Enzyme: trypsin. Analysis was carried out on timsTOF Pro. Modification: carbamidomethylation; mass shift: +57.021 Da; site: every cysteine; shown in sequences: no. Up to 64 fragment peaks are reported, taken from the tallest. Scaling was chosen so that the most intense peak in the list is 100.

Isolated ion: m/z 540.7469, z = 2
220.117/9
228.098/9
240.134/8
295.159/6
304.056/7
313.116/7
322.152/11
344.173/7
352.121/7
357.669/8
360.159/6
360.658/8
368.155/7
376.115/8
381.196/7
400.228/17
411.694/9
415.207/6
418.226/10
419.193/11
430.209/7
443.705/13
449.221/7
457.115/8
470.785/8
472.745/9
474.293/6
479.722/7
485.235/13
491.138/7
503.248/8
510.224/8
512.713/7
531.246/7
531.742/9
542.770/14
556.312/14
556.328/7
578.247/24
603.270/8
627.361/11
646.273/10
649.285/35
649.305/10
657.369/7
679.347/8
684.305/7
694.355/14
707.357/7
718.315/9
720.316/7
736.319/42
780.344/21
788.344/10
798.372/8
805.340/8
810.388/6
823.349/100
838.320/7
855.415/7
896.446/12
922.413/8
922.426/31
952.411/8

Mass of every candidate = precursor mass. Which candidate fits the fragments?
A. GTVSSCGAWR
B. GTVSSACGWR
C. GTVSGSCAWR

B. Series b and y, matched ions: 4 for A, 7 for B and 3 for C.

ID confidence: confident, 99%
Identified fragments:
mz,ion
240.134,b_3-18
344.173,y_2-17
418.226,y_3
485.235,b_6-18
503.248,b_6
531.742,p-18^2+
578.247,y_4
649.285,y_5
718.315,y_6-18
736.319,y_6
805.340,y_7-18
823.349,y_7
922.426,y_8